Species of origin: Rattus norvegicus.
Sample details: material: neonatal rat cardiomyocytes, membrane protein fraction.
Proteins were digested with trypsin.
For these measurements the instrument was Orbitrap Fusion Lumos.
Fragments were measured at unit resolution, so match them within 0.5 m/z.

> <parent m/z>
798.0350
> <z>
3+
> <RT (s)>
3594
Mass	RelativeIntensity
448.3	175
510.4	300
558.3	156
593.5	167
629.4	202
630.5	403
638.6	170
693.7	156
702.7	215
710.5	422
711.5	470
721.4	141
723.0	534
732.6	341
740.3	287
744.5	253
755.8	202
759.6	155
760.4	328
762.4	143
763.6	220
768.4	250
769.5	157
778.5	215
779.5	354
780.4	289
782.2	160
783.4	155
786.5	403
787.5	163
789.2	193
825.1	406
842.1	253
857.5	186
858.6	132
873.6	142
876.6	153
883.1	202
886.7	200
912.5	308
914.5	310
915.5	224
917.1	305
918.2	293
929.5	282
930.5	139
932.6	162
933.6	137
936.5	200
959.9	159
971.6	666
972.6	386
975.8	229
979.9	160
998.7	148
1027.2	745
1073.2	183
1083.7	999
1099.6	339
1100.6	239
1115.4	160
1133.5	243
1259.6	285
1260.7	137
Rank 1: SKNIDADGQGFC[Carbamidomethyl]QGGFSIDFTK
Chance of being right: 0.99
Molecular formula: C103H154N28O36S
Calculated mass: 2391.0801 Da
Error: +1.3 ppm
Intensity explained: 46%
Bonds covered: 13 of 21
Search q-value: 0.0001
Precursor neutral mass: 2391.083 Da
Order not shown by the fragments: S1-I4, G8-Q9, G10-F11, S17-I18, D19-F20, T21-K22
Fragment assignments:
510.4,y4
558.3,b5
629.4,b6
630.5,y11^2
710.5,y6
711.5,b13^2
732.6,y13^2
744.5,b7
759.6,b15-H2O^2
768.4,b15^2
825.1,y15^2
842.1,b16^2
857.5,y7
858.6,y7 13C
876.6,b17-H2O^2
912.5,b9-NH3
914.5,y8
915.5,y8 13C
929.5,b9
930.5,b9 13C
971.6,y9
972.6,y9 13C
975.8,y18^2
1073.2,b20^2
1099.6,y10
1100.6,y10 13C
1259.6,y11
1260.7,y11 13C